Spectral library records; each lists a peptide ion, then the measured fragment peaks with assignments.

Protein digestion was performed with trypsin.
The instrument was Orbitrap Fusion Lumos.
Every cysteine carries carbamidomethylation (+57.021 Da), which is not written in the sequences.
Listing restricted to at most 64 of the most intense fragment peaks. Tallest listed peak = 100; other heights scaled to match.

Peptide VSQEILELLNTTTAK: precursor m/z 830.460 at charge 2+
1103.630	100 y10,
990.544	74 y9,
268.165	73,
1275.654	71,
748.420	54 y7,
861.503	51 y8,
444.208	50 b4,
635.336	48 y6,
345.140	42 int. SQE,
360.191	42,
258.108	38 int. QE,
1216.711	36 y11,
605.330	35,
286.175	32,
216.098	32 int. SQ,
473.274	31,
101.071	30 imm(Q),
197.128	26,
1345.755	23 y12,
243.133	22 int. EI,
420.244	20 y4,
458.221	19 int. SQEI,
185.128	18,
218.150	18 y2,
936.477	18,
297.155	18 b3-H2O,
521.291	17 y5,
319.197	17 y3,
371.192	17 int. QEI,
356.219	16 int. EIL,
586.359	15,
157.133	15,
1049.570	14,
836.469	13,
557.292	13 b5,
227.102	13,
169.133	12,
277.155	12,
697.355	12,
445.282	11,
339.238	11,
227.175	10 int. IL,
796.422	10,
553.301	10,
215.139	10 int. EI-CO,
367.234	10,
512.269	10,
147.113	10 y1,
1085.611	9 y10-H2O,
1455.809	9 y13-H2O,
230.113	9 int. QE-CO,
315.167	9 b3,
579.319	8,
409.212	8,
240.098	8 int. QE-H2O,
618.310	8 y6-NH3,
187.107	8 b2,
571.309	8,
416.212	8 a4,
173.129	8,
1058.517	7,
972.544	7,
707.370	7,
588.301	7
Confidence: confident, 99%

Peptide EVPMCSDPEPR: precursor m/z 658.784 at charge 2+
498.266	100 y4,
1088.447	77 y9,
860.354	52 y7,
272.171	36 y2,
991.395	28 y8,
201.123	27 a2,
591.187	24 int. PMCSD,
201.105	23 int. PM-CO,
700.324	15 y6,
229.098	15 int. PM,
153.102	13,
389.131	12 int. PMC,
183.113	8,
817.282	5,
363.097	4 int. CSD,
613.290	4 y5,
255.145	3 y2-NH3,
175.118	3 y1,
573.183	3,
211.107	3 b2-H2O,
494.138	3 int. MCSD,
133.042	3 imm(C(cam)),
292.078	2 int. MC,
361.135	2,
156.101	2,
560.325	2,
308.160	2 b3-H2O,
430.682	2 y7 2+,
843.333	2 y7-NH3,
476.162	2 int. PMCS,
178.213	1,
102.055	1 a1,
496.702	1 y8 2+ isotope,
1088.714	1,
104.053	1 imm(M),
345.082	1,
496.202	1 y8 2+,
298.121	1,
481.240	1 y4-NH3,
421.678	1 y7-H2O 2+,
129.102	1
Confidence: confident, 99%

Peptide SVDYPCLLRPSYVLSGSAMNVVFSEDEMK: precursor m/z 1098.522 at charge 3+
302.134	100 b3,
885.363	87 y7,
984.432	85 y8,
159.113	62 a2,
738.296	55 y6,
1086.573	51,
187.107	37 b2,
1199.658	34,
1104.548	34 b9,
1197.544	31 y10,
987.508	29,
522.222	25 y4,
1083.499	24 y9,
251.101	24 int. SY,
278.153	23 y2,
1328.581	22 y11,
136.076	22 imm(Y),
1058.579	18,
389.184	17 y3-H2O,
1550.763	16 b13,
651.264	16 y5,
640.359	16 int. PCLLR,
1522.771	16 a13,
1663.840	14 b14,
2830.324	14,
258.090	13 int. PC,
437.202	12,
1483.773	11,
803.424	11,
461.152	11 int. SEDE,
1399.623	11 y12,
371.174	10 int. PCL,
1845.929	10,
1364.672	10,
1286.681	10,
246.091	10 int. MN,
918.454	10,
1543.668	8 y14,
407.194	8 y3,
1415.188	8 y25 2+,
147.112	8 y1,
345.158	7 int. MNV,
348.155	7 int. PSY,
1171.656	7,
1249.626	7,
1451.712	7,
1630.684	7,
1430.751	7,
1451.700	7 b12,
1631.723	6,
245.075	6 int. ED,
479.179	6 int. FSED,
330.144	6 int. PSY-H2O,
2811.346	6 y25-H2O,
1635.846	6 a14,
959.506	6,
1449.734	6,
447.223	5 int. PSYV,
484.259	5 int. PCLL,
129.102	5 y1-H2O,
1221.641	5,
317.128	5 y5-H2O 2+,
1486.646	5 y13,
285.120	5
Confidence: confident, 99%

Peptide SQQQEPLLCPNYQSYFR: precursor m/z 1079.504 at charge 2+
1557.743	100 y12,
1074.496	69 y8,
1234.524	50 y9,
1347.616	20 y10,
216.098	19 b2,
240.097	17 int. QE-H2O,
257.124	15 int. QQ,
344.155	10 b3,
368.155	9 int. QQE-H2O,
239.114	8,
175.119	8 y1,
327.127	7 b3-NH3,
472.211	7 b4,
101.071	7 imm(Q),
1236.514	7,
484.253	7 int. PLLC,
369.140	6,
386.166	6 int. QQE,
1687.822	6,
183.149	6 int. PL-CO,
211.143	6 int. PL,
601.256	6 b5,
863.397	6 y6,
258.107	6 int. QE,
105.066	5,
700.338	5 y5,
572.281	5 y4,
701.372	5,
181.060	5,
1057.470	4 y8-NH3,
212.101	4 int. PN,
455.190	4 b4-NH3,
324.227	4 int. PLL,
1686.785	4 y13,
146.091	4,
784.418	4,
1540.743	4,
1460.685	3 y11,
584.236	3,
322.186	3 y2,
503.222	3 int. PNYQ,
1217.516	3,
241.080	3,
1541.708	3,
361.179	3,
129.065	3,
438.160	3,
352.112	3,
351.127	3,
583.246	3 b5-H2O,
466.188	3,
964.523	2,
375.165	2 int. PNY,
199.071	2 b2-NH3,
326.143	2 b3-H2O,
683.316	2 y5-NH3,
456.262	2,
982.516	2,
244.164	2,
977.443	2 y7,
1688.777	2,
309.116	2,
535.196	2 int. CPNY,
285.118	2
Confidence: confident, 99%